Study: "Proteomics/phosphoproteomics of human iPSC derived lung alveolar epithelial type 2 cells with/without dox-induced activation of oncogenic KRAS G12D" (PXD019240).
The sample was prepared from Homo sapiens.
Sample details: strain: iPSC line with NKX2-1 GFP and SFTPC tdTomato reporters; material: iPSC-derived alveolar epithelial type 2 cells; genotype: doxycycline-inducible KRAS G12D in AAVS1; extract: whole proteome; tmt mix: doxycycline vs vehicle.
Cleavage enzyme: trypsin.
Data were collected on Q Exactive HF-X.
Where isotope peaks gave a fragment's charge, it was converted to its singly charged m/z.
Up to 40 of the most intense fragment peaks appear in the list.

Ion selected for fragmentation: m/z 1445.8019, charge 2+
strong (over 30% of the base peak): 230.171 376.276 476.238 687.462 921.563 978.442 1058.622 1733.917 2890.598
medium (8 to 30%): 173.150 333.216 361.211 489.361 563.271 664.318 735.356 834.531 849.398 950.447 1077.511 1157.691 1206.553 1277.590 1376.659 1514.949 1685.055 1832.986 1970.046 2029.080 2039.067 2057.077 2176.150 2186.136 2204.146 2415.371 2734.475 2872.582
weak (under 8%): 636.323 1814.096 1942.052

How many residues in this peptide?
It contains 20 residues.

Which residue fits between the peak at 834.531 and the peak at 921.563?
The gap amounts to 87.032; the matching residue is serine (S) at residue mass 87.032.

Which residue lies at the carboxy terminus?
That is lysine (K).

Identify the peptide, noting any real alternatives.
[TMT6plex]-MDSTANEVEAVK[TMT6plex]VHSFPTLK[TMT6plex] [0.99]

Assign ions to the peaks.
230.171  whole tag
333.216  a1
361.211  b1
376.276  y1
476.238  b2
489.361  y2
563.271  b3
636.323  a4
664.318  b4
687.462  y4
735.356  b5
834.531  y5
849.398  b6
921.563  y6
950.447  a7
978.442  b7
1058.622  y7
1077.511  b8
1157.691  y8
1206.553  b9
1277.590  b10
1376.659  b11
1514.949  y9
1685.055  y11
1733.917  b12
1814.096  y12
1832.986  b13
1942.052  a14
1970.046  b14
2029.080  a15
2039.067  b15-H2O
2057.077  b15
2176.150  a16
2186.136  b16-H2O
2204.146  b16
2415.371  y18
2890.598  p

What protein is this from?
Protein disulfide-isomerase (P4HB, P07237), residues 425 to 444.